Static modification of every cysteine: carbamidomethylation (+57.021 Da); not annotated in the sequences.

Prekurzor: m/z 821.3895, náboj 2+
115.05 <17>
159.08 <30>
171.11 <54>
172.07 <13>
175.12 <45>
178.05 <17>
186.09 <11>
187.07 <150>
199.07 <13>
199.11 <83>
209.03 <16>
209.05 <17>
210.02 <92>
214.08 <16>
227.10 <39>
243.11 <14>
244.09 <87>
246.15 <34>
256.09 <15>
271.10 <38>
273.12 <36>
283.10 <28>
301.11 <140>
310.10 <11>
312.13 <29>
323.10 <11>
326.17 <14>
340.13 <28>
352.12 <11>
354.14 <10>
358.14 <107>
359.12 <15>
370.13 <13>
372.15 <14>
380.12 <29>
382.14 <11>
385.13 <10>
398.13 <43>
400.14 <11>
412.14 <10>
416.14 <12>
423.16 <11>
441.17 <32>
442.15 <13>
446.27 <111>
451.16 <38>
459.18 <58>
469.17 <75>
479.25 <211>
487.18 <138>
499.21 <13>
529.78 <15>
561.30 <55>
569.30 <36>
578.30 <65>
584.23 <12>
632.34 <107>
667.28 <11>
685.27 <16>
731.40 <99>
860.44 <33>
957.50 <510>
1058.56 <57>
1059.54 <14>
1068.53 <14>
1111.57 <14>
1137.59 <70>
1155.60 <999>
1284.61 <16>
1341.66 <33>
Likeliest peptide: DAGGGEPTPEVADTVAR 99%
Molecular formula: C67H108N20O28
Precursor error: +0.2 ppm
Bond coverage: 14 of 16
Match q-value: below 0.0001
Fragment assignments:
ion	m/z
y1	175.12
y2	246.15
y4	446.27
y5	561.30
y6	632.34
y7	731.40
y8	860.44
y9	957.50
y9(2+)	479.25
y10	1058.56
y10(2+)	529.78
y11	1155.60
y11(2+)	578.30
y13	1341.66
b2	187.07
b3	244.09
b4	301.11
b5	358.14
b6	487.18
b7	584.23
b8	685.27
y11-H2O	1137.59
y11-H2O(2+)	569.30
b4-H2O	283.10
b5-H2O	340.13
b6-H2O	469.17
a2	159.08
a4	273.12
a6	459.18
GG internal	115.05
VA internal	171.11
GGG internal	172.07
AGG internal	186.09
PT internal	199.11
EP internal	227.10
AGGG internal	243.11
PEV internal	326.17

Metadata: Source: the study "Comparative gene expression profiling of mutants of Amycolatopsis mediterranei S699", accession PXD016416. This sample is of Amycolatopsis mediterranei S699 origin. The sample: material: cells. The proteins underwent trypsin digestion. Data were collected on Q Exactive.